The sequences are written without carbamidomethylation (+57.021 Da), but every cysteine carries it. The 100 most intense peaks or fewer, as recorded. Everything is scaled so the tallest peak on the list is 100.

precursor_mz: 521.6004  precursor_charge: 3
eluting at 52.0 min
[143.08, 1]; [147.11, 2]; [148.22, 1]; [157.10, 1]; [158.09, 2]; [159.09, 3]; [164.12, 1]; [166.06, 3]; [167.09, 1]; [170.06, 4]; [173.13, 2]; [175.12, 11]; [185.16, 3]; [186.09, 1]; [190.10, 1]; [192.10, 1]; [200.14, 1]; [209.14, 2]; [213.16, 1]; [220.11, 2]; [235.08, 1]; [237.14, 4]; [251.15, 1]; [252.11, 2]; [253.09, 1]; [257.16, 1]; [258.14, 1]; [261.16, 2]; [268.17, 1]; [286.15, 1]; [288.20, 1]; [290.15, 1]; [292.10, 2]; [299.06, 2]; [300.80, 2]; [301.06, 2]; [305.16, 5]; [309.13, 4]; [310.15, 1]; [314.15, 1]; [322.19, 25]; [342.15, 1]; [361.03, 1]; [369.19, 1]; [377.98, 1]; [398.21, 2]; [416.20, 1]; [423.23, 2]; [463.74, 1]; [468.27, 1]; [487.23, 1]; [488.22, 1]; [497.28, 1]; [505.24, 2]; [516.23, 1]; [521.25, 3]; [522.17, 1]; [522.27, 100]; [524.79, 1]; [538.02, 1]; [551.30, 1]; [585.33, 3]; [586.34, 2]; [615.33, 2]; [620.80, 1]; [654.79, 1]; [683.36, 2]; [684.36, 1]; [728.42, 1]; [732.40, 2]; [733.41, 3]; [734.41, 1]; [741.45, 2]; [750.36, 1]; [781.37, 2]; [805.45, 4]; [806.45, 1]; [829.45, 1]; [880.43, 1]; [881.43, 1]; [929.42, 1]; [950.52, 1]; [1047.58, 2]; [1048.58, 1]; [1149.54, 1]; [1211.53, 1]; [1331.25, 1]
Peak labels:
147.11	y1+ +K
261.16	y2+ +N
398.21	y3+ +H
497.28	y4+ +V
683.36	y5+ +W
950.52	y8+ +PAV
1047.58	y9+ +P
781.37	b7+
880.43	b8+ +V
159.09	imm. W
684.36	y5+ M+1
881.43	b8+ M+1
1048.58	y9+ M+1
Rank 1: YTNHPPAVWVHNK
ID confidence: 90%
Lower-ranked matches: none in contention
Formula: C73H103N21O18 | Monoisotopic mass: 1561.7790 Da | Precursor mass error: +0.2 ppm | Matched intensity: 8% | Protein: Oxidoreductase NAD-binding domain-containing protein 1 (Oxnad1, A6KFX2) | Stretches of unproven order: Y1-H4, P6-A7

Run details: Derived from Rattus norvegicus. The sample: strain: Sprague-Dawley; material: liver; treatment: none (standard diet alone); dose: 0 mg/kg body weight; medium: standard diet; time: 12 weeks. Digested with trypsin. Which instrument and fragmentation? Q Exactive and HCD.